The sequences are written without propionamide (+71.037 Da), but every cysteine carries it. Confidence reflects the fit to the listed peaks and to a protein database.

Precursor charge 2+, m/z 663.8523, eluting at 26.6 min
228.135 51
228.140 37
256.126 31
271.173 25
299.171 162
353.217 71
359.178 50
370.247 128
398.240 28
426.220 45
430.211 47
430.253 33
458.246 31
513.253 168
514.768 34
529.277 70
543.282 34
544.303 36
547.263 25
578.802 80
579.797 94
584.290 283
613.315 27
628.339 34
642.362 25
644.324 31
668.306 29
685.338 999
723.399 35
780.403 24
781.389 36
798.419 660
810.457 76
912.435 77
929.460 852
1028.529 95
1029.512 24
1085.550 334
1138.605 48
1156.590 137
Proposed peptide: AVAGVMITASHNR
Confidence in the match: 99%
Not ruled out: none
Modifications: none
Formula: C55H95N19O17S
Error: +2.0 ppm
Intensity explained: 86%
Cleavages seen: 10 of 12
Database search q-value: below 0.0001
Species: Homo sapiens
Observed mass: 1325.690 Da
Residues the ladder does not order: H11-R13
Fragment annotation:
228.135 51 internal VAG
228.140 37 ?
256.126 31 ?
271.173 25 ?
299.171 162 b_4+
353.217 71 ?
359.178 50 ?
370.247 128 a_5+
398.240 28 b_5+
426.220 45 y_3+
430.211 47 ?
430.253 33 ?
458.246 31 ?
513.253 168 y_4+
514.768 34 y_9++
529.277 70 b_6+
543.282 34 y_10++
544.303 36 ?
547.263 25 ?
578.802 80 y_11++
579.797 94 ?
584.290 283 y_5+
613.315 27 ?
628.339 34 y_12++
642.362 25 b_7+
644.324 31 ?
668.306 29 y_6-NH3+
685.338 999 y_6+
723.399 35 ?
780.403 24 y_7-H2O+
781.389 36 y_7-NH3+
798.419 660 y_7+
810.457 76 ?
912.435 77 y_8-NH3+
929.460 852 y_8+
1028.529 95 y_9+
1029.512 24 ?
1085.550 334 y_10+
1138.605 48 ?
1156.590 137 y_11+

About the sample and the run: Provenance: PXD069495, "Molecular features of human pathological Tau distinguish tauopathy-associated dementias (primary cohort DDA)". The sample was taken from Homo sapiens. Sample conditions: material: cerebral cortex; clinical group: Alzheimer disease; extract: sarkosyl-insoluble fraction. Proteins were proteolysed with trypsin. Spectra from timsTOF Pro.